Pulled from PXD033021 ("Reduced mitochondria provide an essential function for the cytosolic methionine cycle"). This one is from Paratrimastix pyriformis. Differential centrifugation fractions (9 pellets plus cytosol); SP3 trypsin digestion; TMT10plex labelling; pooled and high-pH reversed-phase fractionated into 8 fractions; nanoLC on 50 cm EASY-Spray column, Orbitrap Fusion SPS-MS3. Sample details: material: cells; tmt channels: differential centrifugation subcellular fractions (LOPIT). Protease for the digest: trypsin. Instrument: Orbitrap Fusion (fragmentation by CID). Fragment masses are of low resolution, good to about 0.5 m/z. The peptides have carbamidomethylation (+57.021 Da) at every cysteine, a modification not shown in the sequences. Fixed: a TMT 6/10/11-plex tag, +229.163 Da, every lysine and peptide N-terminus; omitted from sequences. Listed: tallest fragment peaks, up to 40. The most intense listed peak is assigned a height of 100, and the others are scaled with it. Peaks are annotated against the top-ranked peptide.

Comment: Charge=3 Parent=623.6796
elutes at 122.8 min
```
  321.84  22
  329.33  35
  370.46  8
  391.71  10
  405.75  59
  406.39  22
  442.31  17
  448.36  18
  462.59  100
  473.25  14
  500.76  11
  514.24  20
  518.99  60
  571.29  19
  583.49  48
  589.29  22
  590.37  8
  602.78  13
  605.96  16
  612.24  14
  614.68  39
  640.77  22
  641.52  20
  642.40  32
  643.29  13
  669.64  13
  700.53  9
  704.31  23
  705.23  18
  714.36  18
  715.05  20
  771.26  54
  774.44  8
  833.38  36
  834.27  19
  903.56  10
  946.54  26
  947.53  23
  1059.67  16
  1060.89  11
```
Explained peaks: 329.33 -> y3; 442.31 -> y4; 589.29 -> y5; 704.31 -> y6; 833.38 -> y7; 946.54 -> y8; 1059.67 -> y9; 614.68 -> y11++; 514.24 -> b2; 642.40 -> b3; 321.84 -> b3++; 370.46 -> b4++; 405.75 -> b5++; 462.59 -> b6++; 518.99 -> b7++; 583.49 -> b8++; 640.77 -> b9++; 714.36 -> b10++; 771.26 -> b11++; 571.29 -> y5-H2O; 590.37 -> y5 M+1; 643.29 -> b3 M+1; 834.27 -> y7 M+1
Peptide matches:
1. FHQPAILEDFLPGR, firm, 99%
PTMs: only the fixed ones
Calculated mass: 1868.0148 Da
Precursor error: +1.2 ppm
Backbone bonds with an ion: 10 of 13
Protein: D-alanine--D-alanine ligase (PAPYR_10366, A0ABQ8U680)
Residues: 800-813
Taxon: Paratrimastix pyriformis
Precursor neutral mass: 1868.017 Da
Stretches of unproven order: F1-H2, P12-R14